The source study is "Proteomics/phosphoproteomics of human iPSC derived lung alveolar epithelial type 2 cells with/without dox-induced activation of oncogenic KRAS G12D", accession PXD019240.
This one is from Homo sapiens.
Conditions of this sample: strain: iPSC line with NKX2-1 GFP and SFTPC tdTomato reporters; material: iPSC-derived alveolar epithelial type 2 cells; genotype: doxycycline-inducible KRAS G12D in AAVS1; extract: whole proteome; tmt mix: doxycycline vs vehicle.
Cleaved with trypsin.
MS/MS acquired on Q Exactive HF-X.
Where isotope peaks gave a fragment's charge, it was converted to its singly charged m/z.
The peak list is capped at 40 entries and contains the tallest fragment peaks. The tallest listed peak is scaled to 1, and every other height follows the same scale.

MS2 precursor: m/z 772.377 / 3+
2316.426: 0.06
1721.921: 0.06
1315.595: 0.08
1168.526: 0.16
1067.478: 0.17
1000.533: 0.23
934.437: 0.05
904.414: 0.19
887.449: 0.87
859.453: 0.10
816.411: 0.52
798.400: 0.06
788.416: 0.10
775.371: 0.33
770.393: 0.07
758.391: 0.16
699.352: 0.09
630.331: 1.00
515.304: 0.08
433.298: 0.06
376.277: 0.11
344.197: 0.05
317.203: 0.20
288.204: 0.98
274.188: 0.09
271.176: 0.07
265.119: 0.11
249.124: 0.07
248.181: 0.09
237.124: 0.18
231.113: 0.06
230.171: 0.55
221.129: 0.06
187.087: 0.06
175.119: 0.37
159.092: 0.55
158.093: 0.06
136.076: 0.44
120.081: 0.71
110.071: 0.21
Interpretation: [TMT6plex]-SPTDWALFTYEGNSNDIR, confident
Modifications: a TMT 6/10/11-plex tag on the N-terminus
Formula: C100[13C]4H152N25[15N]O34
Calculated mass: 2314.1069 Da
Explained intensity: 88%
Cleavages seen: 12 of 17
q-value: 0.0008
Protein's organism: Homo sapiens
Observed mass: 2314.109 Da
Residues the ladder does not order: P2-T3, G12-D16
Annotation: 630.331 is b4 | 288.204 is y2 | 887.449 is b6 | 120.081 is immonium F | 159.092 is immonium W | 230.171 is cleaved tag | 816.411 is b5 | 136.076 is immonium Y | 175.119 is y1 | 775.371 is y7 | 1000.533 is b7 | 317.203 is b1 | 904.414 is y8 | 237.124 is int TY-CO | 1067.478 is y9 | 1168.526 is y10 | 265.119 is int TY | 788.416 is a5 | 859.453 is a6 | 515.304 is b3 | 1315.595 is y11 | 271.176 is y2-NH3 | 249.124 is int FT | 231.113 is int FT-H2O | 798.400 is b5-H2O | 158.093 is y1-NH3 | 221.129 is int FT-CO